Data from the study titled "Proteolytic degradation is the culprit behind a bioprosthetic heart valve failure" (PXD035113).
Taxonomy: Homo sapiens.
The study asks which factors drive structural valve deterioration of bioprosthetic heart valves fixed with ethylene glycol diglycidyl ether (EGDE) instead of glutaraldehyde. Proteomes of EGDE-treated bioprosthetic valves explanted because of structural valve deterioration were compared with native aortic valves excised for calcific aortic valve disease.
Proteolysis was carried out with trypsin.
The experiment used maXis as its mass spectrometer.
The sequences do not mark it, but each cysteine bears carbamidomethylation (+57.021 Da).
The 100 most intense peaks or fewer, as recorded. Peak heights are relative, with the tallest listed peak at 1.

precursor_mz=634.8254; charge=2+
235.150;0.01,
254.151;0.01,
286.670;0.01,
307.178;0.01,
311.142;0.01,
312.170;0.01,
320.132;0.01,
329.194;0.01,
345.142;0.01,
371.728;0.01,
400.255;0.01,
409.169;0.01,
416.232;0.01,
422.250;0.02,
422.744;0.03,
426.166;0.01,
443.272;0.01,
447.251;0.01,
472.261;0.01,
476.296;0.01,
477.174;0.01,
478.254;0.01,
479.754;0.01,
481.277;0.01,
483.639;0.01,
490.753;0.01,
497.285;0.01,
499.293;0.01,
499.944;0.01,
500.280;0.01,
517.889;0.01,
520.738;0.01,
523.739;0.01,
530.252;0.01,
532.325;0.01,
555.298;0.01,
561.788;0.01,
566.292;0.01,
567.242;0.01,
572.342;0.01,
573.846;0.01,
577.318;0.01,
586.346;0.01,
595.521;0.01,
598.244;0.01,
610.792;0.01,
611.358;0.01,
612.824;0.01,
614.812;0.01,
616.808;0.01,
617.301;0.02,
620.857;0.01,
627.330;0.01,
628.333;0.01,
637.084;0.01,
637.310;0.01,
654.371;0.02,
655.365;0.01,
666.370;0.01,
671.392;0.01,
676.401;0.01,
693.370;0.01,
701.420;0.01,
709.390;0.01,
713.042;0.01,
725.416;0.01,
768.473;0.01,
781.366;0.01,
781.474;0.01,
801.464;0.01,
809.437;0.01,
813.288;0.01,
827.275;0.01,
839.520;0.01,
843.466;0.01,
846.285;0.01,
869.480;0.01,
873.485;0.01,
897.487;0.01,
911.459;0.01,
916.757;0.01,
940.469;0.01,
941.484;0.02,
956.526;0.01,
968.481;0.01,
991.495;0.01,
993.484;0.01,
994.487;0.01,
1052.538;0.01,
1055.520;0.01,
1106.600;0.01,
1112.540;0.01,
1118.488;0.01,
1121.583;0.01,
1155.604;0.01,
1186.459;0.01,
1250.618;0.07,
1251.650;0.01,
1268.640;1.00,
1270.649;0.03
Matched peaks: 286.670 = y5++, 311.142 = b2, 312.170 = y3-NH3, 329.194 = y3, 422.250 = y8++, 426.166 = b3, 479.754 = y9++, 555.298 = y5-NH3, 598.244 = b5, 654.371 = y6-NH3, 671.392 = y6, 725.416 = y7-NH3, 843.466 = y8, 940.469 = b8, 941.484 = y9-NH3, 1268.640 = prec
Interpretation: YFDTAVSRPGR (confidence 60%)